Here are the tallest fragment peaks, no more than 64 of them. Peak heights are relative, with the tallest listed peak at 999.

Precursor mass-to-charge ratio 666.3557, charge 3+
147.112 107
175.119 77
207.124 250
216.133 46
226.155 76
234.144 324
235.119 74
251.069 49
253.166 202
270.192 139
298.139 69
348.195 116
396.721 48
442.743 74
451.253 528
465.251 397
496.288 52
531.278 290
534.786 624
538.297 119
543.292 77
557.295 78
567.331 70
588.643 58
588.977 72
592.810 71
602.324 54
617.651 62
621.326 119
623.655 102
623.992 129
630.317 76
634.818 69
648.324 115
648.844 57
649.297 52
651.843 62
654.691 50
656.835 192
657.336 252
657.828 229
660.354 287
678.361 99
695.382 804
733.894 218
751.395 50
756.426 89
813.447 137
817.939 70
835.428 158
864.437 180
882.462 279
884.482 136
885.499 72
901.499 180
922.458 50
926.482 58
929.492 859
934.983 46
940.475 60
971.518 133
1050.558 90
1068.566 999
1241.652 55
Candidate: LRPEAQPHPSAGPKPAESK (confidence 99%)
Modifications: none
Mass error: -1.9 ppm
Explained intensity: 75%
Backbone bonds with an ion: 14 of 18
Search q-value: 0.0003
Source protein: Tight junction protein 1 (TJP1, Q07157)
Position in protein: 1171-1189
Ions assigned: [(147.112, "y1"), (234.144, "y2"), (531.278, "y5"), (756.426, "y7"), (813.447, "y8"), (884.482, "y9"), (442.743, "y9 2+"), (971.518, "y10"), (1068.566, "y11"), (534.786, "y11 2+"), (651.843, "y13 2+"), (751.395, "y15 2+"), (864.437, "y17 2+"), (270.192, "b2"), (496.288, "b4"), (567.331, "b5"), (695.382, "b6"), (348.195, "b6 2+"), (396.721, "b7 2+"), (929.492, "b8"), (465.251, "b8 2+"), (557.295, "b10 2+"), (592.810, "b11 2+"), (621.326, "b12 2+"), (733.894, "b14 2+"), (817.939, "b16 2+"), (882.462, "b17 2+"), (216.133, "y2-H2O"), (1050.558, "y11-H2O"), (253.166, "b2-NH3"), (175.119, "b3-H2O 2+"), (678.361, "b6-NH3"), (901.499, "a8"), (660.354, "precursor-H2O 3+"), (207.124, "internal-PH-CO"), (226.155, "internal-PK"), (235.119, "internal-PH"), (298.139, "internal-PEA"), (538.297, "internal-PSAGPK")]

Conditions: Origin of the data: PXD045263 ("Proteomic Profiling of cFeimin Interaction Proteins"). The sample derives from Homo sapiens. Sample details: strain: HSkMC; material: skeletal muscle cells; genotype: overexpression of Flag-tagged cFeimin; treatment: adenoviral infection; bait Flag-cFeimin; time: 48 h differentiation; extract: anti-Flag (DYKDDDK) agarose pull-down; fraction: gel region 75-150 kDa. Protein digestion was performed with trypsin. The instrument in this experiment was Orbitrap Fusion; ions were fragmented by HCD.